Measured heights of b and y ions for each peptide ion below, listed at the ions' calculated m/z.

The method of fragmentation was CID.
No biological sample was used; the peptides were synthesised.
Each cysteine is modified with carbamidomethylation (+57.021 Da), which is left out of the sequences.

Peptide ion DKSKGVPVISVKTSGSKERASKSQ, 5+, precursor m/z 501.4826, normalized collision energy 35
147.076	13	y1
166.084	4	b3(2+)
172.764	6	b5(3+)
225.121	3	y4(2+)
226.129	106	y6(3+)
230.132	8	b4(2+)
234.108	26	y2
238.138	4	b7(3+)
244.129	49	b2
269.144	11	y7(3+)
271.161	10	b8(3+)
308.177	191	b6(2+)
331.161	30	b3
338.690	56	y6(2+)
340.853	9	y9(3+)
356.703	60	b7(2+)
359.860	11	y10(3+)
362.203	15	y3
388.870	56	y11(3+)
403.212	27	y7(2+)
406.237	268	b8(2+)
413.587	18	b12(3+)
422.553	394	y12(3+)
447.270	18	b13(3+)
449.235	91	y4
459.256	148	b4
462.779	138	b9(2+)
465.251	209	y13(3+)
467.259	34	y8(2+)
476.280	31	b14(3+)
506.295	19	b10(2+)
510.775	52	y9(2+)
516.278	30	b5
520.273	13	y5
524.298	14	b16(3+)
527.285	999	y15(3+)
539.286	190	y10(2+)
555.830	72	b11(2+)
564.979	652	y16(3+)
582.802	380	y11(2+)
598.002	628	y17(3+)
610.011	18	b18(3+)
615.346	539	b6
619.877	103	b12(2+)
633.326	570	y12(2+)
662.044	17	b19(3+)
663.376	30	y19(3+)
670.401	29	b13(2+)
676.374	27	y6
682.383	130	y20(3+)
685.723	16	b20(3+)
697.373	132	y13(2+)
712.399	9	b7
714.734	29	b21(3+)
742.428	4	b15(2+)
746.908	44	y14(2+)
754.092	2	y22(3+)
757.432	3	b22(3+)
786.443	6	b23(3+)
790.424	77	y15(2+)
796.790	3	y23(3+)
805.416	6	y7
811.467	76	b8
846.966	62	y16(2+)
849.991	2	b17(2+)
896.500	10	y17(2+)
914.512	3	b18(2+)
924.551	16	b9
933.511	3	y8
945.026	6	y18(2+)
994.560	4	y19(2+)
1011.583	6	b10
1087.119	1	y21(2+)
1110.652	25	b11
1130.635	1	y22(2+)
1164.597	1	y11

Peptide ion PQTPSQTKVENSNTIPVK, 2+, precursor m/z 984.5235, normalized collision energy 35
327.166	94	b3
343.234	656	y3
424.219	4	b4
456.318	49	y4
484.264	3	b9(2+)
501.267	5	y9(2+)
511.251	18	b5
557.366	24	y5
605.807	12	b11(2+)
639.310	45	b6
649.323	4	b12(2+)
665.372	45	y12(2+)
671.409	30	y6
706.344	19	b13(2+)
740.357	100	b7
756.868	48	b14(2+)
758.441	65	y7
772.918	36	y14(2+)
813.410	76	b15(2+)
821.444	556	y15(2+)
861.936	4	b16(2+)
868.452	126	b8
871.968	850	y16(2+)
872.484	850	y8
911.471	80	b17(2+)
935.997	32	y17(2+)
967.521	378	b9
1001.526	191	y9
1096.563	177	b10
1100.595	257	y10
1210.606	65	b11
1228.690	166	y11
1297.638	49	b12
1329.737	173	y12
1411.681	44	b13
1457.796	38	y13
1512.729	62	b14
1544.828	37	y14
1625.813	999	b15
1641.881	290	y15
1722.866	1	b16
1742.928	38	y16
1870.987	2	y17

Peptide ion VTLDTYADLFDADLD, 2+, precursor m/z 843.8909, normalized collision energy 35
247.129	16	y2
314.207	7	b3
362.156	96	y3
429.234	67	b4
433.193	77	y4
530.282	170	b5
548.220	743	y5
693.345	362	b6
695.288	999	y6
764.383	712	b7
808.372	731	y7
879.409	411	b8
923.399	412	y8
992.494	815	b9
994.436	364	y9
1139.562	867	b10
1157.500	160	y10
1254.589	170	b11
1258.547	66	y11
1325.626	356	b12
1373.574	41	y12
1440.653	606	b13
1486.658	4	y13

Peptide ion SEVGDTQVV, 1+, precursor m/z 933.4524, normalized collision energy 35
316.150	7	b3
345.213	7	y3
373.172	16	b4
446.261	20	y4
488.199	25	b5
561.288	9	y5
589.246	64	b6
618.309	24	y6
717.305	408	b7
717.378	408	y7
816.373	999	b8
846.420	15	y8

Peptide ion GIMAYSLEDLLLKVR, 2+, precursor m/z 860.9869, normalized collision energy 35
274.187	68	y2
302.153	76	b3
373.190	107	b4
402.282	230	y3
428.784	7	y7(2+)
493.306	14	y8(2+)
515.366	277	y4
536.254	74	b5
549.848	37	y9(2+)
593.364	89	y10(2+)
623.286	62	b6
628.450	250	y5
674.895	308	y11(2+)
710.414	401	y12(2+)
724.397	38	b13(2+)
736.370	42	b7
741.535	719	y6
775.934	744	y13(2+)
832.476	115	y14(2+)
856.561	59	y7
865.412	20	b8
980.439	124	b9
985.604	753	y8
1093.523	98	b10
1098.688	481	y9
1185.720	999	y10
1206.608	102	b11
1319.692	68	b12
1348.783	459	y11
1419.821	138	y12
1447.786	13	b13
1546.855	110	b14
1550.861	44	y13